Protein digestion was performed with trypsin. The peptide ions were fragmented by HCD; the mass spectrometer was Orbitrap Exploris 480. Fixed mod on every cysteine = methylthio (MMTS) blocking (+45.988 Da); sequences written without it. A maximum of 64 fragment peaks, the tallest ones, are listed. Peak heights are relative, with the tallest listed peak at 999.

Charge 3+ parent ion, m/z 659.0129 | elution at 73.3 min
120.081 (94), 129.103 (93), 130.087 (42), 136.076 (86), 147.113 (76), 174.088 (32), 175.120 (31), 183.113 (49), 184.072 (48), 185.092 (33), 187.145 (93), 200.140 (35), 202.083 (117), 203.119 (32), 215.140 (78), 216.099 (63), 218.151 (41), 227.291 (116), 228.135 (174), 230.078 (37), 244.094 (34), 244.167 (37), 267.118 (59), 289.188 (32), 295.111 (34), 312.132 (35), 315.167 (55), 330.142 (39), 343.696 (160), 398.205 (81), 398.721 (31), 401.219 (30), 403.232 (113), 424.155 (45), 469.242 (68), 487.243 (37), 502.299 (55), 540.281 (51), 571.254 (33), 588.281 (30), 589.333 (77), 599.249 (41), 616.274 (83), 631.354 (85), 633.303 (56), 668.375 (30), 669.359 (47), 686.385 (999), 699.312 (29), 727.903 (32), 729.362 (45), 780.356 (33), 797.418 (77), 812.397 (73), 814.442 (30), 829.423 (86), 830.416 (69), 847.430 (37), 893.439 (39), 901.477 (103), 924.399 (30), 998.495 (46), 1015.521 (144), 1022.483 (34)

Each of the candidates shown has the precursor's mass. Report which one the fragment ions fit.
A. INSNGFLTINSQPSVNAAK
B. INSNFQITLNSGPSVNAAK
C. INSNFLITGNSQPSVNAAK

A fits best.

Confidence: near certain, 99%
Interpreted peaks: 147.113: y1+, 218.151: y2+, 289.188: y3+, 403.232: y4+, 502.299: y5+, 589.333: y6+, 686.385: y7+, 343.696: y7++, 814.442: y8+, 901.477: y9+, 1015.521: y10+, 228.135: b2+, 315.167: b3+, 633.303: b6+, 847.430: b8+, 129.103: y1-H2O+, 130.087: y1-NH3+, 668.375: y7-H2O+, 669.359: y7-NH3+, 797.418: y8-NH3+, 398.721: y8-H2O++, 998.495: y10-NH3+, 616.274: b6-NH3+, 729.362: b7-NH3+, 829.423: b8-H2O+, 200.140: a2+, 174.088: internal NS-CO, 184.072: internal NS-H2O, 185.092: internal PS, 187.145: internal LT-CO, 202.083: internal NS, 215.140: internal LT, 216.099: internal SQ, 312.132: internal NSQ-H2O, 330.142: internal NSQ, 398.205: internal PSVN, 469.242: internal PSVNA, 540.281: internal PSVNAA, 120.081: F immonium